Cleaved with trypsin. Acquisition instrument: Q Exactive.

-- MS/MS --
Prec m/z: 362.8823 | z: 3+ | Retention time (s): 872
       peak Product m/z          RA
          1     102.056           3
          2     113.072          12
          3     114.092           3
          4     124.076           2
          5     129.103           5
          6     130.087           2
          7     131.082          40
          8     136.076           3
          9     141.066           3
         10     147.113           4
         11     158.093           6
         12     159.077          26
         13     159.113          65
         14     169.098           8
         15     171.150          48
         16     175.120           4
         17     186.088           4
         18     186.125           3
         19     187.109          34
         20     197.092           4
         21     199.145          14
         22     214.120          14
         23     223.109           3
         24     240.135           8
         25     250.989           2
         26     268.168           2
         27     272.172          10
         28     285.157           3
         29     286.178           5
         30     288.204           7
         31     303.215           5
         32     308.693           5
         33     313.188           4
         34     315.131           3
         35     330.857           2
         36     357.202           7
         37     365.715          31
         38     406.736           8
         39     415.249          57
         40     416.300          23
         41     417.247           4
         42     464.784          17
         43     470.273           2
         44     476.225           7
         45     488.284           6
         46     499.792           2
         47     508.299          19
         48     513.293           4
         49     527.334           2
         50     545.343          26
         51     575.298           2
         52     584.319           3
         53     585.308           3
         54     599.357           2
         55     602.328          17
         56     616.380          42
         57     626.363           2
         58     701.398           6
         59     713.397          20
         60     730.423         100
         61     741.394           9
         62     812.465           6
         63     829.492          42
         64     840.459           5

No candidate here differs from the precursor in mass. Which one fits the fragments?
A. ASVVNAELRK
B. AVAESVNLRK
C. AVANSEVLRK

ASVVNAELRK, listed as A. Series b and y, matched ions: 13 for A, 4 for B and 4 for C.

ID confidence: near certain
Peak labels: y1 (147.113); y2 (303.215); y3 (416.300); y4 (545.343); y5 (616.380); y5++ (308.693); y6 (730.423); y6++ (365.715); y7 (829.492); y7++ (415.249); y8++ (464.784); y9++ (508.299); b2 (159.077); y1-H2O (129.103); y1-NH3 (130.087); y4-H2O (527.334); y5-NH3 (599.357); y6-NH3 (713.397); y7-NH3 (812.465); y7-NH3++ (406.736); y9-NH3++ (499.792); b2-H2O (141.066); b3-H2O (240.135); a2 (131.082); precursor-NH3+++ (357.202); NA-CO internal (158.093); SV-CO internal (159.113); SV-H2O internal (169.098); VV-CO internal (171.150); NA internal (186.088); VN-CO internal (186.125); SV internal (187.109); VV internal (199.145); VN internal (214.120); SVV-H2O internal (268.168); VNA internal (285.157); SVV internal (286.178); VVN internal (313.188); NAE internal (315.131); AELR internal (470.273); imm E (102.056)